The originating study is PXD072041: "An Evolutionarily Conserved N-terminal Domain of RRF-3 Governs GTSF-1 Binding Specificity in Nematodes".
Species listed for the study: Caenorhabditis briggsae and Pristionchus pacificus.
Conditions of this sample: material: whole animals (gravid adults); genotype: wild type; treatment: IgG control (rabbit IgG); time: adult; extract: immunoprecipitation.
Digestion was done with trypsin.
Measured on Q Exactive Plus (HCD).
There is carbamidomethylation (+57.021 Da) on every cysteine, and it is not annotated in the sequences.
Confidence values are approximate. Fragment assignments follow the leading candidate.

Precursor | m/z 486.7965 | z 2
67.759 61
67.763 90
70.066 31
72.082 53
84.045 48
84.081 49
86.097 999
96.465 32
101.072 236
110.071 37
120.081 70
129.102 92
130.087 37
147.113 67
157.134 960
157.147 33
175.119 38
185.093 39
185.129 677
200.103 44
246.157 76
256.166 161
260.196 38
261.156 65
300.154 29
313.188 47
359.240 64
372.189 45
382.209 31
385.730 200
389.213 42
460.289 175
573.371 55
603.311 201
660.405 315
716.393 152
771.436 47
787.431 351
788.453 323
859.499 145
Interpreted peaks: y1 (175.119), y2 (246.157), y3 (359.240), y4 (460.289), y5 (573.371), y6 (660.405), y8 (859.499), b2 (185.129), b3 (313.188), y7-NH3 (771.436), y7-H2O++ (385.730), b4-H2O (382.209), a2 (157.134), int(AQ) (200.103), Q-NH3 immonium (84.045), L/I immonium (86.097), Q immonium (101.072)
Best hit: IAQSITIAR
Confidence: high
Chemical formula: C42H77N13O13 | Theoretical neutral mass: 971.5764 Da | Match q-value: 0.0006 | Observed mass: 971.578 Da | Residues the ladder does not order: none